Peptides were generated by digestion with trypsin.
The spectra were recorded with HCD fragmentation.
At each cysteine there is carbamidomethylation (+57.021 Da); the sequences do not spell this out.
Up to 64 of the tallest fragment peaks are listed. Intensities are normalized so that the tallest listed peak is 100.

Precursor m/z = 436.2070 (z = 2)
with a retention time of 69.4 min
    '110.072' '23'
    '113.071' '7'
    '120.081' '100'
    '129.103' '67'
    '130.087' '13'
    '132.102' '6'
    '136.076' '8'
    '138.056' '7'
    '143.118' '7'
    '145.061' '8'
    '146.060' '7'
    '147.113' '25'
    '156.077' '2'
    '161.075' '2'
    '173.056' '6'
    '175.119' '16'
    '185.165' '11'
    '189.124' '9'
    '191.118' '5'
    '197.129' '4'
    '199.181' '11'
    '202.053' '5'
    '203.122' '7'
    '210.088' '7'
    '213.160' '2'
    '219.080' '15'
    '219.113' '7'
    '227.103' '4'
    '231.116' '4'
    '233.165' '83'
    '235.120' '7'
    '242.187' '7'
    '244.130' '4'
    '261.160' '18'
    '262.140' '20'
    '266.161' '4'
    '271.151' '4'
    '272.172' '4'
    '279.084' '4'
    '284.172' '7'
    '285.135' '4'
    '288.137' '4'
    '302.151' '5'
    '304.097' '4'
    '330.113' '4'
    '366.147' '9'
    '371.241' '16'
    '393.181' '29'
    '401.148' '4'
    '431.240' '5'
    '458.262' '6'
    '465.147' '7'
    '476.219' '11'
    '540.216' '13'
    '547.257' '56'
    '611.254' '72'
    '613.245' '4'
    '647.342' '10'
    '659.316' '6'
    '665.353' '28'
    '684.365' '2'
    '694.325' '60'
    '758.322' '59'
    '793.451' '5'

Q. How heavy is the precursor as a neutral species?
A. Using (m/z − 1.00728) × 2, the mass is 870.399 Da.

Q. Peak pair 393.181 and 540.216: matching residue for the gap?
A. Subtraction gives 147.035, which matches the residue mass of methionine (M) with oxidation (147.035).

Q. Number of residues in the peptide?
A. Residues: 7.

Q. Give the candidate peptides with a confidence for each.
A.
- IFAM[Oxidation]MDK, high

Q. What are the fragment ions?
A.
147.113	y(1)
262.140	y(2)
393.181	y(3)
540.216	y(4)
611.254	y(5)
758.322	y(6)
261.160	b(2)
129.103	y(1)-H2O
130.087	y(1)-NH3
244.130	y(2)-H2O
476.219	y(4)-CH4SO
547.257	y(5)-CH4SO
694.325	y(6)-CH4SO
233.165	a(2)
191.118	internal-FA-CO
219.080	internal-AM[Oxidation]
219.113	internal-FA
279.084	internal-M[Oxidation]M
366.147	internal-FAM[Oxidation]
465.147	internal-AM[Oxidation]MD
120.081	F immonium

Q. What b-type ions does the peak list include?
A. b2.